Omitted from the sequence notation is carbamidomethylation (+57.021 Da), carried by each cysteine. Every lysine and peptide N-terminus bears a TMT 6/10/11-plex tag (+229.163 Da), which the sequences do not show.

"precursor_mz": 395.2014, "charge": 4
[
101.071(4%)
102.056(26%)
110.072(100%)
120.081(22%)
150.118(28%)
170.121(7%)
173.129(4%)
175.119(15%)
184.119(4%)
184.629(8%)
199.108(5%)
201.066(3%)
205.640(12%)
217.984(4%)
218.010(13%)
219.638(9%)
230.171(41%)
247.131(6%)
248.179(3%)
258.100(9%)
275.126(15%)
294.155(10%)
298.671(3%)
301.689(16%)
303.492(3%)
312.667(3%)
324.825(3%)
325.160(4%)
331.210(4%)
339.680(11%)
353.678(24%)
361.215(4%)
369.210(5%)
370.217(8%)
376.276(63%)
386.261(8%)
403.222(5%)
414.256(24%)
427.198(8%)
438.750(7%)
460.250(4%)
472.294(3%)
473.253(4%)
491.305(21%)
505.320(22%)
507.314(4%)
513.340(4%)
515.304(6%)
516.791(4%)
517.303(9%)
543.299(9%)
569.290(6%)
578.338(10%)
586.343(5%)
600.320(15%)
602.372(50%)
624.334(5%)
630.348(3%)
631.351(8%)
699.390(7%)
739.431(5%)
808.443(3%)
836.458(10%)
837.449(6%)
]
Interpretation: HSDHM[Oxidation]FSDK (prob. 0.99)
Formula: C62[13C]8H106N16[15N]2O21S; Calculated mass: 1576.7710 Da; Share of listed intensity explained: 39%; Bonds covered: 7 of 8; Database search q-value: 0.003; From protein: AMP deaminase 3 (Ampd3, O09178); Measured neutral mass: 1576.776 Da; Order not fixed by the main ion series: S2-D3
Explained peaks:
m/z 376.276: y(1)+
m/z 491.305: y(2)+
m/z 578.338: y(3)+
m/z 184.119: b(1)++
m/z 569.290: b(3)+
m/z 353.678: b(4)++
m/z 427.198: b(5)++
m/z 808.443: y(5)-CH4SO+
m/z 110.072: imm H
m/z 120.081: imm F
m/z 230.171: intact tag

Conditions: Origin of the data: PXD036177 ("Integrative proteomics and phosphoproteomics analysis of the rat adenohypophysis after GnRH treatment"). The specimen is from Rattus norvegicus. The sample: material: adenohypophysis; multiplexed conditions: negative control and GnRH (gonadorelin) treated. Digestion: trypsin. Measured on Q Exactive HF (HCD).